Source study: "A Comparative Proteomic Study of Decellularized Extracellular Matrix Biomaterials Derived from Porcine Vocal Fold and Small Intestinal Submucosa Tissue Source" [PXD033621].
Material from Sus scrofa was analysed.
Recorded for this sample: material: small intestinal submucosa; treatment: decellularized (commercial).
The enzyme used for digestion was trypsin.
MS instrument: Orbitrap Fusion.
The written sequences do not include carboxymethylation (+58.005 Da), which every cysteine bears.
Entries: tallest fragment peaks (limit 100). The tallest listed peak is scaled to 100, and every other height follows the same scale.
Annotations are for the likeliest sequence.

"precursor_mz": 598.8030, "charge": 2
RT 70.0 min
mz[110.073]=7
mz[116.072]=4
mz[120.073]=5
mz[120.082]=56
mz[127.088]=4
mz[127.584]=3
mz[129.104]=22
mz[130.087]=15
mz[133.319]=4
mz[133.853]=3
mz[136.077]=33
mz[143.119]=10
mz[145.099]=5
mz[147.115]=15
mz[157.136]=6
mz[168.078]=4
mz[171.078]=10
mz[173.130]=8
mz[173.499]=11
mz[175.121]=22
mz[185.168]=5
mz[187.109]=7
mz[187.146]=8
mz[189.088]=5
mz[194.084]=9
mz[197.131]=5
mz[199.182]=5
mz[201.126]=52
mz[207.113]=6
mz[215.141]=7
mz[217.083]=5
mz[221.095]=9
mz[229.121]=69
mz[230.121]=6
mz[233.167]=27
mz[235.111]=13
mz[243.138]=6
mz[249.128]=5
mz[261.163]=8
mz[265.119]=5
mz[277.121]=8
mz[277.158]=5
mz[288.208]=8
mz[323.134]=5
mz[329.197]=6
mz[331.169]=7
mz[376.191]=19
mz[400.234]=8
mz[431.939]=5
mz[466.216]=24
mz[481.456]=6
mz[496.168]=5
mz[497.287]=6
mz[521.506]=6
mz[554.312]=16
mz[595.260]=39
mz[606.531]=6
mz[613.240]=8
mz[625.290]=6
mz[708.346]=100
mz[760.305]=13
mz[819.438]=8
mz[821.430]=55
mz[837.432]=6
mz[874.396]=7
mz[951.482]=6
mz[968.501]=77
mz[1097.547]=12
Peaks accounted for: 120.08: immonium F | 175.12: y1 | 201.13: a2 | 215.14: int. LE-CO | 229.12: b2 | 233.17: int. FI-CO | 243.14: int. LE | 249.13: int. EF-CO | 261.16: int. FI | 277.12: int. EF | 376.19: b3 | 466.22: y3 | 595.26: y4 | 708.35: y5 | 821.43: y6 | 951.48: y7-NH3 | 968.50: y7 | 1097.55: y8
Interpretation: VEFILEQM[+31.9898]R
Match probability: 0.90
Lower-ranked matches: nothing close
Chemical formula: C52H85N13O17S; Theoretical neutral mass: 1195.5907 Da; Matched intensity: 60%; Residues the ladder does not order: Q7-M8